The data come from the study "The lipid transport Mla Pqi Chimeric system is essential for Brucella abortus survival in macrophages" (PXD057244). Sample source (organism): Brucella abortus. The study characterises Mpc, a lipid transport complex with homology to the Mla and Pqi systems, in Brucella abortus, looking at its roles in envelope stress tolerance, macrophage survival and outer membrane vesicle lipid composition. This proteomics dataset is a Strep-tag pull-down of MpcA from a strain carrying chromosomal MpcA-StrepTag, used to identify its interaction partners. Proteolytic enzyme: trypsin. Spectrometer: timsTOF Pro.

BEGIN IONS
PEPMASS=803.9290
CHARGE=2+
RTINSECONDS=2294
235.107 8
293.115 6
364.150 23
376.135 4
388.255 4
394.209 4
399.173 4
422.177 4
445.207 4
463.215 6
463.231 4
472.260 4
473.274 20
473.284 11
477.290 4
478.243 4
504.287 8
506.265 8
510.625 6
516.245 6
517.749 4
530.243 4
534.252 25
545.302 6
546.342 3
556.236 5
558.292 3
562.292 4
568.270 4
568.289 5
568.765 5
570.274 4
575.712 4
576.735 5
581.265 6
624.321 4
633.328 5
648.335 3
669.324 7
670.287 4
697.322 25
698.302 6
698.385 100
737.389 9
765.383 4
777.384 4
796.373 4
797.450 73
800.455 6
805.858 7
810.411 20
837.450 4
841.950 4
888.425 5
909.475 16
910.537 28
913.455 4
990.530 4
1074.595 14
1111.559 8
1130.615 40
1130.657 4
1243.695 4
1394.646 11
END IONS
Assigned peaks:
- y5, 473.27
- y7 +PQ, 698.39
- y8 +V, 797.45
- y9 +I, 910.54
- y11 +GY, 1130.62
- y12 +L, 1243.70
- b2 +AY, 235.11
- b3 +E, 364.15
- b5 +LG, 534.25
- b6 +Y, 697.32
- b7 +I, 810.41
- b8 +V, 909.48
- b5-H2O, 516.25
- a5, 506.27
- a6, 669.32
- internal-YE, 293.12
- internal-PQPA, 394.21
Top candidate: AYELGYIVPQPAASK (prob. 0.99)
Modifications: none
Formula: C75H115N17O22
Mass error: +2.0 ppm
Explained intensity: 63%
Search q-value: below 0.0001
From protein: GltD, glutamate synthase, small subunit (gltD, Q57A28)
Taxon: Brucella abortus
Order not fixed by the main ion series: A1-Y2, P9-Q10, P11-K15